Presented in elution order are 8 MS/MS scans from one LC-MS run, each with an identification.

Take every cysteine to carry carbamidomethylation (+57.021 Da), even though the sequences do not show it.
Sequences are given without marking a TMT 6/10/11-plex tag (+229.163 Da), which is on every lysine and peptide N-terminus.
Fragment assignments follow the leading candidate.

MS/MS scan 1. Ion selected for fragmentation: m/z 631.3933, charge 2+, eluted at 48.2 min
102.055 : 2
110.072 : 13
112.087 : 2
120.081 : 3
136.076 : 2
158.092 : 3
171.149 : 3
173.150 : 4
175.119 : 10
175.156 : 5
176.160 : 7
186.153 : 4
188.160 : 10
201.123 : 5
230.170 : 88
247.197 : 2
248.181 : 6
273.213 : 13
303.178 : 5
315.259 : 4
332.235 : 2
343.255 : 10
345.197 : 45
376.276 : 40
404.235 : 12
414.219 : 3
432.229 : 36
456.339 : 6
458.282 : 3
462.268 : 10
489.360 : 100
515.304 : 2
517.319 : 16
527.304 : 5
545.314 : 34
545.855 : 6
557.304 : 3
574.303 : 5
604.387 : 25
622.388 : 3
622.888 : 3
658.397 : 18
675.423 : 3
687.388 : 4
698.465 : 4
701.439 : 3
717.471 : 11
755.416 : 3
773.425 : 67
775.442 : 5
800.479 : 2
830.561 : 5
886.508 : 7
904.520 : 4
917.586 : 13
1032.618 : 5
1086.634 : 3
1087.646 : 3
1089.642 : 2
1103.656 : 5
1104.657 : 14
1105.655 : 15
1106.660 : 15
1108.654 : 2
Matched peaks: {"376.276": "y1 +K", "489.360": "y2 +L", "604.387": "y3 +D", "717.471": "y4 +I", "830.561": "y5 +L", "917.586": "y6 +S", "345.197": "b1 +D", "432.229": "b2 +S", "545.314": "b3 +L", "658.397": "b4 +I", "773.425": "b5 +D", "886.508": "b6 +L", "414.219": "b2-H2O", "527.304": "b3-H2O", "755.416": "b5-H2O", "404.235": "a2", "517.319": "a3", "622.388": "parent-H2O++", "201.123": "internal-SL", "230.170": "whole tag", "622.888": "parent-H2O++ M+1"}
Leading candidate: DSLIDLK
Estimated confidence: fairly high
Not ruled out: DSILDIK (very low)
PTMs: only the fixed ones; Bond coverage: 6 of 6

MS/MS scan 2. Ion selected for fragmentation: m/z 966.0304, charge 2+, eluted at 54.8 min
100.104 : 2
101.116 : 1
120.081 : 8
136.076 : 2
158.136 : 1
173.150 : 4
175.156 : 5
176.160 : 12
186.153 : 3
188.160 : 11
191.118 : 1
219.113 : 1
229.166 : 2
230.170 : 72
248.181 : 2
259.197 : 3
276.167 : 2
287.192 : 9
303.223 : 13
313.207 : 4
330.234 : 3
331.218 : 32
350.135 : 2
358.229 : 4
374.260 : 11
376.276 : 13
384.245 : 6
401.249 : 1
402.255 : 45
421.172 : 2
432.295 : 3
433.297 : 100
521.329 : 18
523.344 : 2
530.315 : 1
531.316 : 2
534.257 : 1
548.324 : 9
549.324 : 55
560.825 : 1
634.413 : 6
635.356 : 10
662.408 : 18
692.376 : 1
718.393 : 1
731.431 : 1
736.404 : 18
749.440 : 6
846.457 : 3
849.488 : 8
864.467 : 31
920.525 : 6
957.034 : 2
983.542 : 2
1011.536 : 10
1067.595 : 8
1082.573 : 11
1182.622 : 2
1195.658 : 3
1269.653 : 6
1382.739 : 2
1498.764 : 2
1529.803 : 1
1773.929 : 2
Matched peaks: {"376.276": "y1 +K", "433.297": "y2 +G", "548.324": "y3 +D", "635.356": "y4 +S", "736.404": "y5 +T", "849.488": "y6 +I", "920.525": "y7 +A", "1067.595": "y8 +F", "1182.622": "y9 +D", "1269.653": "y10 +S", "1382.739": "y11 +I", "1529.803": "y12 +F", "331.218": "b1 +T", "402.255": "b2 +A", "549.324": "b3 +F", "662.408": "b4 +I", "749.440": "b5 +S", "864.467": "b6 +D", "1011.536": "b7 +F", "1082.573": "b8 +A", "1195.658": "b9 +I", "1498.764": "b12 +TSD", "530.315": "y3-H2O", "718.393": "y5-H2O", "384.245": "b2-H2O", "531.316": "b3-H2O", "731.431": "b5-H2O", "846.457": "b6-H2O", "303.223": "a1", "374.260": "a2", "521.329": "a3", "634.413": "a4", "983.542": "a7", "957.034": "parent-H2O++", "191.118": "internal-AF-CO", "219.113": "internal-AF", "350.135": "internal-SDF", "421.172": "internal-SDFA", "120.081": "immonium F", "230.170": "whole tag"}
Leading candidate: TAFISDFAITSDGK
Estimated confidence: high
PTMs: only the fixed ones; Bond coverage: 13 of 13

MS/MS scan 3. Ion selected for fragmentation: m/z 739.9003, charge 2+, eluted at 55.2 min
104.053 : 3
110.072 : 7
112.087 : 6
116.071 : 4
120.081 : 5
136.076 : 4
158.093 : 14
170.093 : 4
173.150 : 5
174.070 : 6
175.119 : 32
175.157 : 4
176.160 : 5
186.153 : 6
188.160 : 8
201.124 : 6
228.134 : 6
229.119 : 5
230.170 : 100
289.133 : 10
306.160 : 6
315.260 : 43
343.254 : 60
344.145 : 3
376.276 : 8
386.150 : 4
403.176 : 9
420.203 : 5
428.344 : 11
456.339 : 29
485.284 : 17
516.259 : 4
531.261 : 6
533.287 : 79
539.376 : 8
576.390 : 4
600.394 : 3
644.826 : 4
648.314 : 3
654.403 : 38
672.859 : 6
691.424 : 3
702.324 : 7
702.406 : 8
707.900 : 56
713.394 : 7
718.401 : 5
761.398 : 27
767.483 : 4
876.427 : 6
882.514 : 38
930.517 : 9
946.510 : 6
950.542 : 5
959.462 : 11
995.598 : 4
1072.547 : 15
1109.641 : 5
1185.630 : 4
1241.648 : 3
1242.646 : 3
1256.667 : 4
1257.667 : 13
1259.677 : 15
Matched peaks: {"175.119": "y1 +R", "306.160": "y2 +M", "420.203": "y3 +N", "533.287": "y4 +I", "648.314": "y5 +D", "761.398": "y6 +L", "876.427": "y7 +D", "343.254": "b1 +L", "456.339": "b2 +L", "718.401": "b4 +M(+15.99)D", "946.510": "b6 +LD", "158.093": "y1-NH3", "289.133": "y2-NH3", "403.176": "y3-NH3", "516.259": "y4-NH3", "959.462": "y8-CH4SO", "1072.547": "y9-CH4SO", "539.376": "b3-CH4SO", "654.403": "b4-CH4SO", "767.483": "b5-CH4SO", "882.514": "b6-CH4SO", "995.598": "b7-CH4SO", "1109.641": "b8-CH4SO", "315.260": "a1", "428.344": "a2", "707.900": "parent-CH4SO++", "201.124": "internal-DL-CO", "228.134": "internal-IN", "229.119": "internal-DL", "344.145": "internal-DLD", "104.053": "immonium M", "112.087": "immonium R-NH3", "230.170": "whole tag"}
Leading candidate: LLM(+15.99)DLDINMR
Estimated confidence: high
PTMs: oxidation on M3; Bond coverage: 9 of 9

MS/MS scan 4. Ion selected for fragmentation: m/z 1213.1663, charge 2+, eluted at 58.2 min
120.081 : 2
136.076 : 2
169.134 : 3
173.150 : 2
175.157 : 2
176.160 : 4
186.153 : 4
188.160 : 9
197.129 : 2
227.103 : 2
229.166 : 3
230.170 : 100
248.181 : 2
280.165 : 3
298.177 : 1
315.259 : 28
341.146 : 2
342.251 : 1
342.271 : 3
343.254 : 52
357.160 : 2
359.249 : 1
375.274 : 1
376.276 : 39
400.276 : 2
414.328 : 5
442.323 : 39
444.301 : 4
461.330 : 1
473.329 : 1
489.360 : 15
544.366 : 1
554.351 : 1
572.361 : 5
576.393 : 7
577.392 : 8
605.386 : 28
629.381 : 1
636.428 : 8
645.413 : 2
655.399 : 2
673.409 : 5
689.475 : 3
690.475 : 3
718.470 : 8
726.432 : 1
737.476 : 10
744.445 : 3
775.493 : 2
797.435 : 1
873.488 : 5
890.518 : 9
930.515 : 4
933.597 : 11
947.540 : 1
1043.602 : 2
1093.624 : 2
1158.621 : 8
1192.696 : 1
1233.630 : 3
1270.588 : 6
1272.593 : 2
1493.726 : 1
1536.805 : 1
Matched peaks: {"376.276": "y1 +K", "489.360": "y2 +L", "636.428": "y3 +F", "737.476": "y4 +T", "933.597": "y6 +PV", "1093.624": "y7 +C", "1192.696": "y8 +V", "343.254": "b1 +I", "442.323": "b2 +V", "605.386": "b3 +Y", "718.470": "b4 +I", "775.493": "b5 +G", "890.518": "b6 +D", "947.540": "b7 +G", "1233.630": "b10 +GND", "359.249": "y1-NH3", "315.259": "a1", "414.328": "a2", "577.392": "a3", "690.475": "a4", "169.134": "internal-PV-CO", "197.129": "internal-PV", "280.165": "internal-PVT-H2O", "298.177": "internal-PVT", "357.160": "internal-VCP", "120.081": "immonium F", "136.076": "immonium Y", "230.170": "whole tag"}
Leading candidate: IVYIGDGGNDVCPVTFLK
Estimated confidence: high
PTMs: only the fixed ones; Bond coverage: 14 of 17

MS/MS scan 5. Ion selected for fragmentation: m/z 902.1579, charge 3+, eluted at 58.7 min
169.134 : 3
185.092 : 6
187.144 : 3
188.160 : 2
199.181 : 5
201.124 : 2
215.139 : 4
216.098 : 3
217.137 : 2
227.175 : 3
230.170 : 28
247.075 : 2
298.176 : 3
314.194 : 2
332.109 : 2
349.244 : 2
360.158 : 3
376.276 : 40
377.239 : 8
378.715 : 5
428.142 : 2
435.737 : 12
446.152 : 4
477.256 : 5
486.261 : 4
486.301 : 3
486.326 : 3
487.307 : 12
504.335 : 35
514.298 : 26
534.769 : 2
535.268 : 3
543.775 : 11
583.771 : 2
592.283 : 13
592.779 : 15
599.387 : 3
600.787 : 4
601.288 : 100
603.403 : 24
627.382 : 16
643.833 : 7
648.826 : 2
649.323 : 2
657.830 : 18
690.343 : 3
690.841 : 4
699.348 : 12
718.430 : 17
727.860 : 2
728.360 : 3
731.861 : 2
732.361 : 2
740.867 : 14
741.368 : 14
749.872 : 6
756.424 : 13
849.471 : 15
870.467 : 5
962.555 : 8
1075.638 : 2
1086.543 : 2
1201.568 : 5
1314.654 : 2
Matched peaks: {"376.276": "y1 +K", "504.335": "y2 +Q", "603.403": "y3 +V", "718.430": "y4 +D", "849.471": "y5 +M", "962.555": "y6 +I", "1075.638": "y7 +I", "377.239": "b1 +F", "514.298": "b2 +H", "627.382": "b3 +I", "314.194": "b3++", "756.424": "b4 +E", "378.715": "b4++", "870.467": "b5 +N", "435.737": "b5++", "486.261": "b6++ +T", "1086.543": "b7 +D", "543.775": "b7++", "1201.568": "b8 +D", "601.288": "b8++", "1314.654": "b9 +L", "657.830": "b9++", "486.326": "y2-H2O", "487.307": "y2-NH3", "477.256": "b6-H2O++", "534.769": "b7-H2O++", "592.283": "b8-H2O++", "592.779": "b8-NH3++", "648.826": "b9-H2O++", "649.323": "b9-NH3++", "699.348": "b10-H2O++", "749.872": "b11-H2O++", "349.244": "a1", "486.301": "a2", "599.387": "a3", "187.144": "internal-LT-CO", "199.181": "internal-LI-CO", "215.139": "internal-LT", "216.098": "internal-NT", "227.175": "internal-LI", "247.075": "internal-MD", "332.109": "internal-TDD", "360.158": "internal-IMD", "446.152": "internal-NTDD", "230.170": "whole tag"}
Leading candidate: FHIENTDDLTTLIIMDVQK
Estimated confidence: high
PTMs: only the fixed ones; Bond coverage: 16 of 18

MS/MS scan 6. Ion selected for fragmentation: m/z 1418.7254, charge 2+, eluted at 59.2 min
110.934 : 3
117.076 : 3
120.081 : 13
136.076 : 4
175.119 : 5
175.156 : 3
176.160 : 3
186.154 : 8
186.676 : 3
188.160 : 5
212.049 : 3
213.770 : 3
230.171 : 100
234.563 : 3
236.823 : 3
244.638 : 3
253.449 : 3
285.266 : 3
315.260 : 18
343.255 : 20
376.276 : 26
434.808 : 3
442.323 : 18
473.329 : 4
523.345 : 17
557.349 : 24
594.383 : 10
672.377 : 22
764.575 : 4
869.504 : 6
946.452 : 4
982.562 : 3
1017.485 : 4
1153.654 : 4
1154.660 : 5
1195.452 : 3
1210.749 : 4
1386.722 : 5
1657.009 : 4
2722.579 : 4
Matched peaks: {"376.276": "y1 +K", "523.345": "y2 +F", "594.383": "y3 +A", "869.504": "y5 +FQ", "1153.654": "y9", "343.255": "b1 +I", "442.323": "b2 +V", "557.349": "b3 +D", "672.377": "b4 +D", "946.452": "b7 +CGG", "1017.485": "b8 +A", "315.260": "a1", "1386.722": "parent-CH4SO++", "120.081": "immonium F", "230.171": "whole tag", "1154.660": "y9 M+1"}
Leading candidate: IVDDCGGAFTM(+15.99)GTIGGGIFQAFK
Estimated confidence: high
PTMs: oxidation on M11; Bond coverage: 11 of 22

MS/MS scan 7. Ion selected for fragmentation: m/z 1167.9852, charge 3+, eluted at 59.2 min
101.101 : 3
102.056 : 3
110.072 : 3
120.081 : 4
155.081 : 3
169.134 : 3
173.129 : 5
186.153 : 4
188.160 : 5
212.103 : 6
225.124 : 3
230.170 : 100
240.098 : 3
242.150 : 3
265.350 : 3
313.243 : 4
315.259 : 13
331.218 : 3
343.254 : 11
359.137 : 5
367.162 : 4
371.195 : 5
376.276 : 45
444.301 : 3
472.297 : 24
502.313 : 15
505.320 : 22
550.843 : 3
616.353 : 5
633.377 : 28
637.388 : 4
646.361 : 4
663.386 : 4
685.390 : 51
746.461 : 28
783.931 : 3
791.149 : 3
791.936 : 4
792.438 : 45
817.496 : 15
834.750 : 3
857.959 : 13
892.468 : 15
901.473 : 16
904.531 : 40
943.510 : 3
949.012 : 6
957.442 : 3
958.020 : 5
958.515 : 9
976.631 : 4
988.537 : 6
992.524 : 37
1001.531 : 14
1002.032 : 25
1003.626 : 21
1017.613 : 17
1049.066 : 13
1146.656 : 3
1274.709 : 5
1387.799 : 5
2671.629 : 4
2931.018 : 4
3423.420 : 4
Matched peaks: {"376.276": "y1 +K", "505.320": "y2 +E", "633.377": "y3 +Q", "746.461": "y4 +L", "817.496": "y5 +A", "904.531": "y6 +S", "1017.613": "y7 +I", "1146.656": "y8 +E", "1274.709": "y9 +Q", "1387.799": "y10 +L", "343.254": "b1 +L", "472.297": "b2 +E", "646.361": "b4 +SS", "1003.626": "b5 +K", "502.313": "b5++", "550.843": "b6++ +P", "685.390": "b9++ +PGD", "792.438": "b11++ +VD", "857.959": "b12++ +M", "901.473": "b13++ +S", "958.020": "b14++ +L", "1001.531": "b15++ +S", "616.353": "y3-NH3", "783.931": "b11-NH3++", "892.468": "b13-H2O++", "949.012": "b14-H2O++", "992.524": "b15-H2O++", "1049.066": "b16-H2O++", "315.259": "a1", "444.301": "a2", "155.081": "internal-PG", "242.150": "internal-LQ", "367.162": "internal-PPGD", "371.195": "internal-LQE", "102.056": "immonium E", "230.170": "whole tag", "958.515": "b14++ M+1", "1002.032": "b15++ M+1"}
Leading candidate: LESSKPPGDVDMSLSLLQEISALQEK
Estimated confidence: high
PTMs: only the fixed ones; Bond coverage: 21 of 25

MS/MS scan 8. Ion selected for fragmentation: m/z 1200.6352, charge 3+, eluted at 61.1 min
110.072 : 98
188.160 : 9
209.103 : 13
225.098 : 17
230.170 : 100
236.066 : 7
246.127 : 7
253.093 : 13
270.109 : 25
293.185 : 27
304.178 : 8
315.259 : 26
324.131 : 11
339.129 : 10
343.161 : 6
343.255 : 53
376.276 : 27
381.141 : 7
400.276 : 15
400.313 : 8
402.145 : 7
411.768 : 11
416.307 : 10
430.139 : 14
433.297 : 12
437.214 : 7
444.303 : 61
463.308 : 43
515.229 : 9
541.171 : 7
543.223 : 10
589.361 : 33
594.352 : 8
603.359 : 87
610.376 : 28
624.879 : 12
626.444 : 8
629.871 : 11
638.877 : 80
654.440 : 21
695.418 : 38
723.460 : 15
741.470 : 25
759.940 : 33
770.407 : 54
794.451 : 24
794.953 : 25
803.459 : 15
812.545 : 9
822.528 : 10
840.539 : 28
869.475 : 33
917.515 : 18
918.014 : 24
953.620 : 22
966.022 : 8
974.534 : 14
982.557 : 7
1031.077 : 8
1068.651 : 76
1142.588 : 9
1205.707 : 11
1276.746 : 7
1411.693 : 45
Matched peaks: {"376.276": "y1 +K", "463.308": "y2 +S", "610.376": "y3 +F", "770.407": "y4 +C", "869.475": "y5 +V", "982.557": "y6 +I", "1142.588": "y7 +C", "1411.693": "y10 +PGD", "343.255": "b1 +L", "444.303": "b2 +T", "654.440": "b4 +PI", "741.470": "b5 +S", "840.539": "b6 +V", "953.620": "b7 +L", "1068.651": "b8 +D", "1205.707": "b9 +H", "603.359": "b9++", "1276.746": "b10 +A", "638.877": "b10++", "695.418": "b11++ +L", "759.940": "b12++ +E", "803.459": "b13++ +S", "917.515": "b15++ +LD", "974.534": "b16++ +N", "1031.077": "b17++ +L", "723.460": "b5-H2O", "822.528": "b6-H2O", "594.352": "b9-H2O++", "629.871": "b10-H2O++", "794.451": "b13-H2O++", "966.022": "b16-NH3++", "315.259": "a1", "416.307": "a2", "626.444": "a4", "812.545": "a6", "209.103": "internal-HA", "225.098": "internal-DH-CO", "253.093": "internal-DH", "270.109": "internal-PGD", "324.131": "internal-DHA", "343.161": "internal-LDN", "430.139": "internal-PGDC", "437.214": "internal-LDHA", "543.223": "internal-PGDCI", "110.072": "immonium H", "230.170": "whole tag", "794.953": "b13-H2O++ M+1", "918.014": "b15++ M+1"}
Leading candidate: LTPISVLDHALESLDNLQPGDCIVCFSK
Estimated confidence: high
PTMs: only the fixed ones; Bond coverage: 23 of 27

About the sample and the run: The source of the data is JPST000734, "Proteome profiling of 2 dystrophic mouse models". The sample was obtained from Mus musculus. Sample conditions: strain: C57BL/6 background; material: tibialis anterior muscle; health: mixed: healthy and Duchenne muscular dystrophy models; multiplexed genotypes: wild type, mdx, mdx52 (3 mice each); fraction: IEF fraction 27. The proteins underwent trypsin digestion. Fragmentation was carried out by HCD, with Q Exactive as the instrument.